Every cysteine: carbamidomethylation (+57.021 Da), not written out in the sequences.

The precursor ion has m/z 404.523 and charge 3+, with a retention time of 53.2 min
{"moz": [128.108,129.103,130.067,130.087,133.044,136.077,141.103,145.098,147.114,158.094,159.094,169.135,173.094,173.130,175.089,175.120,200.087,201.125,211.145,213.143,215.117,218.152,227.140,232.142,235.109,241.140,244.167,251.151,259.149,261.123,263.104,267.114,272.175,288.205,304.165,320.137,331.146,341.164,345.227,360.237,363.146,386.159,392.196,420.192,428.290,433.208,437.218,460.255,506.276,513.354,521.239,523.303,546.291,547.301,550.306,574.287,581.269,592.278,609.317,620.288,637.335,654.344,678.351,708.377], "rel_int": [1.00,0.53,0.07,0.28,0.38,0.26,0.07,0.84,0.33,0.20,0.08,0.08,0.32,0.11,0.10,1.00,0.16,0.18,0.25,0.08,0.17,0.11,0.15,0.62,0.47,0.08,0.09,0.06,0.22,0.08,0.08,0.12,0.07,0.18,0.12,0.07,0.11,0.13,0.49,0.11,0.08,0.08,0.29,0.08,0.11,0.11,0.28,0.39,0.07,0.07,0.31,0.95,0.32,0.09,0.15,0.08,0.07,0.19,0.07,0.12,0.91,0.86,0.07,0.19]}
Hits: {"(+26)-DLHEACDLGR": "75%", "something else": "25%"}
Fragment matches: 133.044 [immonium C(cam)]; 158.094 [y1-NH3+]; 175.120 [y1+]; 215.117 [y2-NH3+]; 227.140 [a2+]; 232.142 [y2+]; 261.123 [b4++]; 345.227 [y3+]; 392.196 [b3+]; 460.255 [y4+]; 521.239 [b4+]; 592.278 [b5+]; 620.288 [y5+]

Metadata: The sample analysed here came from Bombyx mori. The sample: material: whole animal; time: egg, freshly laid (white); stage: egg. Peptides were produced with trypsin as the protease. The peptide ions were fragmented by HCD; the mass spectrometer was Orbitrap Exploris 480.